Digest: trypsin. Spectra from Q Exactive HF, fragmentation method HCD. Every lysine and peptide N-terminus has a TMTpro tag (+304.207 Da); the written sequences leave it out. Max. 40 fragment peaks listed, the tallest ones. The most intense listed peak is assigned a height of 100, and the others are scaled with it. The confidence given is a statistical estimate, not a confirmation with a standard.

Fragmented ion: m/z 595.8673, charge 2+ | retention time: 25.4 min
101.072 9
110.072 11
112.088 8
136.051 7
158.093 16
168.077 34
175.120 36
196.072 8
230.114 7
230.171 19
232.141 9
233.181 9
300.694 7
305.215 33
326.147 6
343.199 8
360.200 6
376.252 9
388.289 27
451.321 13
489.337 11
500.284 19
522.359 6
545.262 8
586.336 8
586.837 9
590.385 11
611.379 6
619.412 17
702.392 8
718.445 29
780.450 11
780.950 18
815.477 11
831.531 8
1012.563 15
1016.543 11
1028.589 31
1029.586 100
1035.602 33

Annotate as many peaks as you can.
101.07 -> Q immonium, 112.09 -> R-NH3 immonium, 158.09 -> y1-NH3, 175.12 -> y1, 232.14 -> y2, 305.22 -> tag ion, 343.20 -> internal LTQ, 360.20 -> y3, 376.25 -> b1, 489.34 -> b2, 590.39 -> b3, 702.39 -> y6, 718.45 -> b4, 815.48 -> y7, 831.53 -> b5

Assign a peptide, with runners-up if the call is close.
{"ALTQIQGR": "99%"}